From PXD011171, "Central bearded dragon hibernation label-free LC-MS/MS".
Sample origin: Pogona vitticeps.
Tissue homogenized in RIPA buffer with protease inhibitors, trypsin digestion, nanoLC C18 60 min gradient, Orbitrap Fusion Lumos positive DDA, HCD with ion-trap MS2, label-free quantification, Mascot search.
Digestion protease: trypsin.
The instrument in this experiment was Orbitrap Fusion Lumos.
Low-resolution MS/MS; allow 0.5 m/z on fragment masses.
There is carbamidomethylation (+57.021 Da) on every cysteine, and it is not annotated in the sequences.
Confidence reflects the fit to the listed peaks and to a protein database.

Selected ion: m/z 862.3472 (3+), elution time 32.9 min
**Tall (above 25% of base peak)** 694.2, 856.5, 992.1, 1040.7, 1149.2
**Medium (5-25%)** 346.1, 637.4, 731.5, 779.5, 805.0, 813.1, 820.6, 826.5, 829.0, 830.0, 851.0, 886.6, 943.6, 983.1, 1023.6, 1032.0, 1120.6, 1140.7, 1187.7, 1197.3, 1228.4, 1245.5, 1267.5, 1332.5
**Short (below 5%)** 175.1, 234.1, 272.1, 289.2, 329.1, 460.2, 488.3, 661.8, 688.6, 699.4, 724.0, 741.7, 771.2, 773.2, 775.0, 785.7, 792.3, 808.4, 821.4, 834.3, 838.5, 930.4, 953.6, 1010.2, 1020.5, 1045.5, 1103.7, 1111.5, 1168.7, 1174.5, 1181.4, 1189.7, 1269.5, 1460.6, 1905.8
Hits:
- QCGCPPNYYGDRCQHNKCDR (99%)
Elemental formula: C102H153N37O35S4 | Theoretical neutral mass: 2584.0213 Da | Precursor error: -0.6 ppm | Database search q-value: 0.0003 | Protein's organism: Pogona vitticeps | Order not fixed by the main ion series: Q1-C2, P6-N7, Y9-G10, R12-Q14, H15-D19
Identified fragments: 175.1 [y1] | 289.2 [b2] | 346.1 [b3] | 637.4 [y9++] | 694.2 [y16+++] | 805.0 [y12++] | 829.0 [y6] | 856.5 [precursor-H2O+++] | 886.6 [y13++] | 992.1 [y15++] | 1040.7 [y16++] | 1111.5 [y17-H2O++] | 1120.6 [y17++] | 1149.2 [y18++] | 1197.3 [b10]